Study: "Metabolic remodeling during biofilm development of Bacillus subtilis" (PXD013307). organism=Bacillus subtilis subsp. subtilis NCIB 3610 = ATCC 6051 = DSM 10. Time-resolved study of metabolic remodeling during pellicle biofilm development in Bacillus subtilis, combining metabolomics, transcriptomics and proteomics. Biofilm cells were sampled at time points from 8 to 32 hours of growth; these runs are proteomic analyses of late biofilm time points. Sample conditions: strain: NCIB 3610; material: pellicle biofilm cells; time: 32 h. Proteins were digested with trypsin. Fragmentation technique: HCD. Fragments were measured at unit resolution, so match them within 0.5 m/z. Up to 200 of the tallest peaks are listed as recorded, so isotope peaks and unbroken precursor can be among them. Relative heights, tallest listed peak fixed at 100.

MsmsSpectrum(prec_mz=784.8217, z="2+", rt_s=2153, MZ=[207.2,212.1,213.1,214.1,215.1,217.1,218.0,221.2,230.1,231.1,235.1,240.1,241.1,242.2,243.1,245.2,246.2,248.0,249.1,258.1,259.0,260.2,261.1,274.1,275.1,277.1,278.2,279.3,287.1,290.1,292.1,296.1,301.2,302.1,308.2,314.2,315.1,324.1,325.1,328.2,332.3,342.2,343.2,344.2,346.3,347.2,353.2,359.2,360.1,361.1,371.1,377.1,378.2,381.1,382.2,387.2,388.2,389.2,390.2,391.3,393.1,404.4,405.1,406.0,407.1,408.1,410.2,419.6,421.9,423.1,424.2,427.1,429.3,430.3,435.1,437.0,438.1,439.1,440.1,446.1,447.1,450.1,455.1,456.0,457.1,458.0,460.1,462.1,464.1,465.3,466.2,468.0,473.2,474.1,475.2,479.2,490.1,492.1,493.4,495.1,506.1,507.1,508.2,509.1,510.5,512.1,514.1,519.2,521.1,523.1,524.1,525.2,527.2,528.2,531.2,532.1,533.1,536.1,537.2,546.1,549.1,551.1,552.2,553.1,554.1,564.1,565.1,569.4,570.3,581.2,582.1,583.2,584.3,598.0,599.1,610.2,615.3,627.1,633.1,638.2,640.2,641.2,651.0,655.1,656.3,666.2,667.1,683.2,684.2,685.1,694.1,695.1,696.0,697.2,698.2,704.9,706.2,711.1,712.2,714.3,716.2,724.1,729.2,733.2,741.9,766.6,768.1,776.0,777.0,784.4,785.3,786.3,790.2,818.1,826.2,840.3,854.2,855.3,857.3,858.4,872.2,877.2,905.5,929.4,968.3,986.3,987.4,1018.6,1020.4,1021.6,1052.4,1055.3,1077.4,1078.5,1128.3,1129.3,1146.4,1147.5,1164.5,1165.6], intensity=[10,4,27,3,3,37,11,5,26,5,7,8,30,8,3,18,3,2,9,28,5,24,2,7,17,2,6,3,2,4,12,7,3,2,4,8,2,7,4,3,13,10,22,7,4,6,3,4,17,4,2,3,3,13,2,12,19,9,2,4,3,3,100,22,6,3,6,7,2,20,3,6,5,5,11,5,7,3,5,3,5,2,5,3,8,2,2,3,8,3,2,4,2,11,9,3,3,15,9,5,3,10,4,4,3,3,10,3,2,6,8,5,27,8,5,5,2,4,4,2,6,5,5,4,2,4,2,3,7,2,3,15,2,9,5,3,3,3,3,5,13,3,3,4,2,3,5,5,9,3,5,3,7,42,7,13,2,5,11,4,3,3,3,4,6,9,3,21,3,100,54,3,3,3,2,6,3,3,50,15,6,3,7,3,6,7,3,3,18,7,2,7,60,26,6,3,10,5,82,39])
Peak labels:
260.2: y2 +LK
423.1: y3 +Y
583.2: y4 +C[+57.0215]
640.2: y5 +G
697.2: y6 +G
857.3: y7 +C[+57.0215]
1020.4: y8 +Y
1077.4: y9 +G
1164.5: y10 +S
704.9: y12++ +PF
258.1: b2 +C[+57.0215]P
405.1: b3 +F
492.1: b4 +S
712.2: b6 +GY
872.2: b7 +C[+57.0215]
929.4: b8 +G
986.3: b9 +G
1146.4: b10 +C[+57.0215]
240.1: b2-H2O
387.2: b3-H2O
474.1: b4-H2O
531.2: b5-H2O
854.2: b7-H2O
1128.3: b10-H2O
230.1: a2
377.1: a3
464.1: a4
776.0: precursor-H2O++
406.0: b3 isotope
424.2: y3 isotope
584.3: y4 isotope
641.2: y5 isotope
698.2: y6 isotope
858.4: y7 isotope
987.4: b9 isotope
1078.5: y9 isotope
1129.3: b10-H2O isotope
1165.6: y10 isotope
Call: C[+57.0215]PFSGYC[+57.0215]GGC[+57.0215]YLK [0.99]
Elemental formula: C68H97N17O20S3
Calculated mass: 1567.6258 Da
Precursor mass error: +1.9 ppm
Explained intensity: 41%
Bond coverage: 11 of 12
Taxon: Bacillus subtilis
Neutral mass: 1567.629 Da
Order not shown by the fragments: L12-K13